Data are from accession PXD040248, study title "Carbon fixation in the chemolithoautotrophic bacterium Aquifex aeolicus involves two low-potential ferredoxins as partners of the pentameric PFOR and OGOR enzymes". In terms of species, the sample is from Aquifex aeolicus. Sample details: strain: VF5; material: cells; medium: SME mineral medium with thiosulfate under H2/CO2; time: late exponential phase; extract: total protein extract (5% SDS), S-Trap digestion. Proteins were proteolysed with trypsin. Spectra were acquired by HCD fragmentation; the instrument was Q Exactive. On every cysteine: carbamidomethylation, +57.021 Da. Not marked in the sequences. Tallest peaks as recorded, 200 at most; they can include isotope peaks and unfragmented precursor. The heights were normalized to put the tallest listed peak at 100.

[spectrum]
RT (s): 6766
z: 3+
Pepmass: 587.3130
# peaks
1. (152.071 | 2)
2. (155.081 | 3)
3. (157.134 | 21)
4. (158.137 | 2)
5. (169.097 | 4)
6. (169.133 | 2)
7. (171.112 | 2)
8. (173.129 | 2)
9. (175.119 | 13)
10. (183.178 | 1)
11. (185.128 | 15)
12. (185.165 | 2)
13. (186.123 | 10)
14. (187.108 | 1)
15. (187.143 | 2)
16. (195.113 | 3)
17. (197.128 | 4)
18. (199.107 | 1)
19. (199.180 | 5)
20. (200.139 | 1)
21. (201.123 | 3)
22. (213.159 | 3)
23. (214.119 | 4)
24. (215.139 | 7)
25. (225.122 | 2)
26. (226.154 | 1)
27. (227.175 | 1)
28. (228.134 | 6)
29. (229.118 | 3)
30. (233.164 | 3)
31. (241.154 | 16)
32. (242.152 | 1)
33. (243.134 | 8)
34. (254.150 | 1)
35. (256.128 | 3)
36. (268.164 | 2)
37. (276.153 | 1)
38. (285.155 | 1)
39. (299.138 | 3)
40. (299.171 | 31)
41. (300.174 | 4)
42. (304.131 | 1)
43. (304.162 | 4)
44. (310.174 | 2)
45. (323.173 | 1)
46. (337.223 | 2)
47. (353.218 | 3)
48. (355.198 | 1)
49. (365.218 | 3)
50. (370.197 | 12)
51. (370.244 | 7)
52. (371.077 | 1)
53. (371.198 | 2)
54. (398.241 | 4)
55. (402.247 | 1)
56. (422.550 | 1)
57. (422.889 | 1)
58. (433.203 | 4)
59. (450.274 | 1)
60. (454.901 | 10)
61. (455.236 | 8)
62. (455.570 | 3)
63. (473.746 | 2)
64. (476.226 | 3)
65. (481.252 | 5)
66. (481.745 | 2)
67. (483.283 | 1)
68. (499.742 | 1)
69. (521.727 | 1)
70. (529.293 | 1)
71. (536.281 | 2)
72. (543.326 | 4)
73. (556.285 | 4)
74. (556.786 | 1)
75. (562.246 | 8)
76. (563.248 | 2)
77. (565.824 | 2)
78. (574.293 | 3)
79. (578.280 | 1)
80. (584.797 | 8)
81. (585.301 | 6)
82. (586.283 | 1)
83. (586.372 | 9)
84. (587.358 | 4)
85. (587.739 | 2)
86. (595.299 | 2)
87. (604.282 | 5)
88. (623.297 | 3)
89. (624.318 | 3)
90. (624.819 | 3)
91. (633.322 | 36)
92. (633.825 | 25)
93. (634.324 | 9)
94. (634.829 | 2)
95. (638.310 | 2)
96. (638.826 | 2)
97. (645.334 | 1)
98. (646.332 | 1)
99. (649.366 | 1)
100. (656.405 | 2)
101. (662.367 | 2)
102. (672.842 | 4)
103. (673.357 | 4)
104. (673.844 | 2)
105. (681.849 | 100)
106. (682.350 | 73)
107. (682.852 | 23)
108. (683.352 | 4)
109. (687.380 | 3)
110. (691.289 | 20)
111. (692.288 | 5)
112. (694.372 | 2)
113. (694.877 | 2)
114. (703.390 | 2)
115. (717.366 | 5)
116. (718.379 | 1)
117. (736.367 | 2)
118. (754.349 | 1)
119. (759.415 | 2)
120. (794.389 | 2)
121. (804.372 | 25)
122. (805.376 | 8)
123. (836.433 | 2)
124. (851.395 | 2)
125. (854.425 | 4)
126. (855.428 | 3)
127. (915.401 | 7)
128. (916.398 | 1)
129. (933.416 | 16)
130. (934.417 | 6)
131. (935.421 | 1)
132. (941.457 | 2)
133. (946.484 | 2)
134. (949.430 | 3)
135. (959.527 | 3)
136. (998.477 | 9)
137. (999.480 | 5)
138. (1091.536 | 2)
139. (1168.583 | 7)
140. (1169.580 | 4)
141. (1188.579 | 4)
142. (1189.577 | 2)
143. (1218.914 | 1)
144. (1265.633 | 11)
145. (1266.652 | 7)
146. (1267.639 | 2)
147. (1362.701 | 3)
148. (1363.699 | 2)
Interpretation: ALNVPPGLGSHIQWDR - 99%
Mods: none
Monoisotopic mass: 1758.9166 Da
Error: +0.4 ppm
Matched intensity: 60%
Bonds covered: 13 of 15
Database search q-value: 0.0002
Organism: Aquifex aeolicus
Observed mass: 1758.917 Da
Specificity: one end was not made by the enzyme
Order taken from the database: A1-L2, W14-D15
Interpreted peaks: {"155.081": "internal PG", "157.134": "a2", "158.137": "a2 iso1", "169.133": "internal VP-CO", "171.112": "internal GL", "175.119": "y1", "185.128": "b2", "186.123": "internal NV-CO", "195.113": "internal PP", "197.128": "internal VP", "200.139": "internal LN-CO", "214.119": "internal NV", "228.134": "internal LN", "242.152": "internal IQ", "268.164": "internal PGL", "299.171": "b3", "300.174": "b3 iso1", "365.218": "internal PPGL", "370.244": "a4", "398.241": "b4", "476.226": "y3", "499.742": "y8(2+)", "556.285": "y9(2+)", "556.786": "y9(2+) iso1", "584.797": "y10(2+)", "585.301": "y10(2+) iso1", "604.282": "y4", "624.318": "y11-H2O(2+)", "624.819": "y11-H2O(2+) iso1", "633.322": "y11(2+)", "633.825": "y11(2+) iso1", "634.324": "y11(2+) iso2", "634.829": "y11(2+) iso3", "649.366": "b7", "672.842": "y12-H2O(2+)", "681.849": "y12(2+)", "682.350": "y12(2+) iso1", "682.852": "y12(2+) iso2", "683.352": "y12(2+) iso3", "717.366": "y5", "836.433": "y15-NH3(2+)", "854.425": "y6", "855.428": "y6 iso1", "941.457": "y7", "998.477": "y8", "999.480": "y8 iso1", "1168.583": "y10", "1169.580": "y10 iso1", "1265.633": "y11", "1362.701": "y12", "1363.699": "y12 iso1"}